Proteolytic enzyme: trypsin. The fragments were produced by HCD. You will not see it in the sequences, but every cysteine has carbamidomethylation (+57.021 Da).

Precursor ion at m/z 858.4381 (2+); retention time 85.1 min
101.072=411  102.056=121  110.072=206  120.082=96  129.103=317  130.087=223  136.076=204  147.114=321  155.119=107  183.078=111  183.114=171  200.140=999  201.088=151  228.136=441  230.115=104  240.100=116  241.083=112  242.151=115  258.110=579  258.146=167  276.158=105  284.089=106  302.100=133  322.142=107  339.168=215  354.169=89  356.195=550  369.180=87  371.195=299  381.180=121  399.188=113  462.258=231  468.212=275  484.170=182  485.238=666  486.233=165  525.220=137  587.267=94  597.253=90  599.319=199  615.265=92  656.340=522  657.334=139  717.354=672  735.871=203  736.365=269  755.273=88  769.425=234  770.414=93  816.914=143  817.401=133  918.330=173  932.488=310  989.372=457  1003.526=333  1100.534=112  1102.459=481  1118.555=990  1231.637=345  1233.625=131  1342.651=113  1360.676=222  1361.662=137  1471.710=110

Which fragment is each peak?
y1 +K	147.114
y2 +E	276.158
y4 +SV	462.258
y5 +H	599.319
y6 +G	656.340
y7 +I	769.425
y8 +Y	932.488
y9 +A	1003.526
y10 +N(deam)	1118.555
y11 +I	1231.637
y12 +E	1360.676
b2 +NL	228.136
b3 +Q	356.195
b4 +E	485.238
y1-H2O	129.103
y1-NH3	130.087
y2-H2O	258.146
y13-NH3	1471.710
y13-H2O²⁺	735.871
y13-NH3²⁺	736.365
b3-NH3	339.168
b4-NH3	468.212
b10-NH3	1100.534
a2	200.140
int(QE-CO)	230.115
int(QE-H2O)	240.100
int(LQ)	242.151
int(QE)	258.110
int(LQE)	371.195
immonium Q	101.072
immonium E	102.056
immonium H	110.072
immonium Y	136.076

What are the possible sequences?
NLQEIN(deam)AYIGHSVEK (very strong)

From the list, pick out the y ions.
y1, y2, y4, y5, y6, y7, y8, y9, y10, y11 and y12.